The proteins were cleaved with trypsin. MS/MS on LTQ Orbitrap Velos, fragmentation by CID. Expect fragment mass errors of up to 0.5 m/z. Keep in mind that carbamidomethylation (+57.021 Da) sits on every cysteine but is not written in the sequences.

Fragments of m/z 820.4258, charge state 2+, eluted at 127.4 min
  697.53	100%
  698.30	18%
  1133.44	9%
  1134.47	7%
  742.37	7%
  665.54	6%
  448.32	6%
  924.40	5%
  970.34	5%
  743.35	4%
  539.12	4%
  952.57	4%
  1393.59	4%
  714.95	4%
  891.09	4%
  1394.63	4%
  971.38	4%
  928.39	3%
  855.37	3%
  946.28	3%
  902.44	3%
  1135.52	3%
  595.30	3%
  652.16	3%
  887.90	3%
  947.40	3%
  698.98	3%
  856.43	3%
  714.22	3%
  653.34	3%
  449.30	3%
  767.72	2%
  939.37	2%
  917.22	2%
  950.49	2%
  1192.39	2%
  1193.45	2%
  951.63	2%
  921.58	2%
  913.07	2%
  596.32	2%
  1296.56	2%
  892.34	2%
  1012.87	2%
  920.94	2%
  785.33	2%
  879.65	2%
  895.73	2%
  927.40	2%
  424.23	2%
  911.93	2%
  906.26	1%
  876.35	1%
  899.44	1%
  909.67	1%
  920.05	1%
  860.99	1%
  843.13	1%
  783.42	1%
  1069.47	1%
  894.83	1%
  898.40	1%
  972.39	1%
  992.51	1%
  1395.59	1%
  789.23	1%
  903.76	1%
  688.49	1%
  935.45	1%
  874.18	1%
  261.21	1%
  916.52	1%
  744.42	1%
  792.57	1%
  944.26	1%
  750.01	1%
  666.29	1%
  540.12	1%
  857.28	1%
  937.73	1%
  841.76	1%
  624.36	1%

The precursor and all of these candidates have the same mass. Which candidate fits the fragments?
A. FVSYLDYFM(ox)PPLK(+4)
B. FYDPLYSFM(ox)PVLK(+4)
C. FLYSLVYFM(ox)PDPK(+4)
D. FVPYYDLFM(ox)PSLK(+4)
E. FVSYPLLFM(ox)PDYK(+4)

D fits best. Matches among the b and y ions: 3 for A, 2 for B, 4 for C, 12 for D and 3 for E.

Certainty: 85%
Lower-ranked matches: FVPYYDIFM(ox)PSLK(+4), 15%
Annotated peaks (first sequence): {"448.32": "y(4)", "595.30": "y(5)", "652.16": "b(5)-H2O", "697.53": "y(11)²⁺", "742.37": "y(6)", "855.37": "y(7)", "970.34": "y(8)", "1133.44": "y(9)", "1134.47": "y(9) iso1", "1192.39": "b(9)", "1393.59": "y(11)", "1394.63": "y(11) iso1"}